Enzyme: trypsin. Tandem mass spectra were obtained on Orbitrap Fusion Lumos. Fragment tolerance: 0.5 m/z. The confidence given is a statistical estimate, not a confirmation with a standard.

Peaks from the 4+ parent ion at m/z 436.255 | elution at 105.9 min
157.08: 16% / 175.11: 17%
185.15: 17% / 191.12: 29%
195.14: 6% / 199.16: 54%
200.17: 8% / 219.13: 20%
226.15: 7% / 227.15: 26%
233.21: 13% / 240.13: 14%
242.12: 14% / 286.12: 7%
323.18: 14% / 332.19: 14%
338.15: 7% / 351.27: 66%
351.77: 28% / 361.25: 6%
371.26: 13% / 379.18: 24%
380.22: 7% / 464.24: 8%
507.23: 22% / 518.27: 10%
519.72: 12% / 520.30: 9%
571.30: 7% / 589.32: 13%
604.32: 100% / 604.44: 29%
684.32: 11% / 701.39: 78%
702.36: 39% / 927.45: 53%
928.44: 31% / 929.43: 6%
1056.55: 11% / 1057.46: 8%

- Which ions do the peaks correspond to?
  m/z 604.32: y5
m/z 701.39: y6
m/z 351.27: y6++
m/z 199.16: a2
m/z 927.45: y8
m/z 702.36: y6 isotope
m/z 928.44: y8 isotope
m/z 227.15: b2
m/z 379.18: y3
m/z 507.23: y4
m/z 175.11: y1
m/z 157.08: y1-H2O
m/z 519.72: y9-H2O++
m/z 1056.55: y9
m/z 684.32: y6-NH3
m/z 464.24: y8++
m/z 1057.46: y9 isotope
m/z 380.22: y3 isotope
m/z 361.25: y3-H2O

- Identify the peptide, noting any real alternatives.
  LLAFLKEPEPPKGFR 99%